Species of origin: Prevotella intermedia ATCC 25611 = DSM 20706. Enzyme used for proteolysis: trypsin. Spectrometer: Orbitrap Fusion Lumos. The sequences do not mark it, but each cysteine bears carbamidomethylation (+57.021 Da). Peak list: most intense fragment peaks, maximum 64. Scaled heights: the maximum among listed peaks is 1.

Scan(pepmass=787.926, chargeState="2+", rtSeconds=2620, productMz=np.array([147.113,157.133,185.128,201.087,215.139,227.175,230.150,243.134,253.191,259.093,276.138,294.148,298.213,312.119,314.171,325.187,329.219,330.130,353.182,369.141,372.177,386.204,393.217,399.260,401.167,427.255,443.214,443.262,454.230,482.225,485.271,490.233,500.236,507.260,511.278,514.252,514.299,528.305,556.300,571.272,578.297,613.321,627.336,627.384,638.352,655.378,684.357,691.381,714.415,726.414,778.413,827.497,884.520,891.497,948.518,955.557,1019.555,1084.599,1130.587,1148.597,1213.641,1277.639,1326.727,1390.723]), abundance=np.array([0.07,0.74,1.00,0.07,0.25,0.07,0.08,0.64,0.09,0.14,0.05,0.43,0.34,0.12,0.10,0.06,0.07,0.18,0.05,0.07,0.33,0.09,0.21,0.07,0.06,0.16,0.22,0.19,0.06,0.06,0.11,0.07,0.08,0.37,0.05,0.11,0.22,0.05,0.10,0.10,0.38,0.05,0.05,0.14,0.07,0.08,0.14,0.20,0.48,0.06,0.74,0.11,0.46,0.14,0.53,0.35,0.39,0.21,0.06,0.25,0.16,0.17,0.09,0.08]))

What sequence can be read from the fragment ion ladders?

The precursor at m/z 787.926 with charge 2+ has a neutral mass of 1573.837 Da.

y fragments, read from the C-terminus, starting with one water and one proton (19.018):
y1 147.113: +128.095 = K
y2 294.148: +147.035 = M(+15.99)
y3 393.217: +99.069 = V
y4 507.260: +114.043 = N
y5 578.297: +71.037 = A
y6 691.381: +113.084 = L/I
y7 778.413: +87.032 = S
y8 891.497: +113.084 = L/I
y9 948.518: +57.021 = G
y10 1019.555: +71.037 = A
y11 1148.597: +129.042 = E
y12 1277.639: +129.042 = E
y13 1390.723: +113.084 = L/I
Final y -> MH+: 184.12 = a gap consistent with A + L/I

Starting from a proton (1.007), the b series reads from the N-terminus:
b2 185.128: +184.121 = a gap consistent with A + L/I
b3 298.213: +113.085 = L/I
b4 427.255: +129.042 = E
b5 556.300: +129.045 = E
b6 627.336: +71.036 = A
b7 684.357: +57.021 = G

Result: {184.121}LEEAGLSLANVM[+15.9949]K, incomplete where a mass is shown. I and L are not distinguished.

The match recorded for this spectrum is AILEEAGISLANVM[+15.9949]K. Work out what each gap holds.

184.121 = AI (calculated 184.121)
The whole peptide comes to 1573.839 Da, against 1573.837 measured.

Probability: 99%
Explained peaks: 147.11 (y1 +K) | 294.15 (y2 +M[+15.9949]) | 393.22 (y3 +V) | 507.26 (y4 +N) | 578.30 (y5 +A) | 691.38 (y6 +L) | 778.41 (y7 +S) | 891.50 (y8 +I) | 948.52 (y9 +G) | 1019.56 (y10 +A) | 1148.60 (y11 +E) | 1277.64 (y12 +E) | 1390.72 (y13 +L) | 185.13 (b2 +AI) | 298.21 (b3 +L) | 427.26 (b4 +E) | 556.30 (b5 +E) | 627.34 (b6 +A) | 684.36 (b7 +G) | 230.15 (y2-CH4SO) | 276.14 (y2-H2O) | 329.22 (y3-CH4SO) | 443.26 (y4-CH4SO) | 490.23 (y4-NH3) | 514.30 (y5-CH4SO) | 627.38 (y6-CH4SO) | 714.42 (y7-CH4SO) | 827.50 (y8-CH4SO) | 884.52 (y9-CH4SO) | 955.56 (y10-CH4SO) | 1084.60 (y11-CH4SO) | 1130.59 (y11-H2O) | 1213.64 (y12-CH4SO) | 1326.73 (y13-CH4SO) | 157.13 (a2) | 399.26 (a4) | 528.31 (a5) | 201.09 (int EA) | 215.14 (int LE-CO) | 227.18 (int IL) | 243.13 (int LE) | 259.09 (int EE) | 312.12 (int EEA-H2O) | 330.13 (int EEA) | 372.18 (int LEE) | 386.20 (int SLAN) | 443.21 (int LEEA)